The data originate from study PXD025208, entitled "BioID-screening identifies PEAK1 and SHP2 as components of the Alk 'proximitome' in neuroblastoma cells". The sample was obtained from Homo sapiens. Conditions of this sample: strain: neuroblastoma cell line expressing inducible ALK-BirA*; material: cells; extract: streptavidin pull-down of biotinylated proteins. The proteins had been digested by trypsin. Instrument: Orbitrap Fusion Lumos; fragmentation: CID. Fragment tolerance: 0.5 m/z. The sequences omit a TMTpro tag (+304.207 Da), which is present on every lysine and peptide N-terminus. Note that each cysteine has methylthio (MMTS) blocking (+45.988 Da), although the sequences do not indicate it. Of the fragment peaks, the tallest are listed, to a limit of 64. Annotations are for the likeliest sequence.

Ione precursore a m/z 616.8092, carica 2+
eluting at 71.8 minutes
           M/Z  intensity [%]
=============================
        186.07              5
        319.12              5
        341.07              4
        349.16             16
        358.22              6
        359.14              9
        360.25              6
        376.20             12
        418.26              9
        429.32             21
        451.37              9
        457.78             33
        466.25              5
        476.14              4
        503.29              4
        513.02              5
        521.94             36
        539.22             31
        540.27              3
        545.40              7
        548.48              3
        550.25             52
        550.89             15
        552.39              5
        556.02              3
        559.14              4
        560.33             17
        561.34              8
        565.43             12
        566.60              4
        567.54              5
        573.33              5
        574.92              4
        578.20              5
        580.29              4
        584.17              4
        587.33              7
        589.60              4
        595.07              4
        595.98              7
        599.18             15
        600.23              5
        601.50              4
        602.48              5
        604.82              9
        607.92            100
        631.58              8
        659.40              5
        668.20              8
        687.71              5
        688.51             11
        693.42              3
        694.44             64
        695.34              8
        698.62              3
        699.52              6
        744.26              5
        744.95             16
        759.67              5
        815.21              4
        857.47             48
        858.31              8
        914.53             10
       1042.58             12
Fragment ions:
y3 319.12
y4-H2O 358.22
y4-NH3 359.14
y4 376.20
b1 418.26
y5 539.22
y5 isotope 540.27
b2 565.43
b2 isotope 566.60
prec-H2O 2+ 607.92
y6 668.20
b3 694.44
b3 isotope 695.34
b4 857.47
b4 isotope 858.31
b5 914.53
b6 1042.58
Rank 1: LFEYGQGD (0.99)
Formula: C50[13C]7H82N10[15N]2O18; Intensity explained: 45%; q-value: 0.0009; Protein match: Isoform 2 of Ubiquitin carboxyl-terminal hydrolase 42 (USP42, Q9H9J4-2); Position in protein: 1309-1316; Organism: Homo sapiens; Measured neutral mass: 1231.604 Da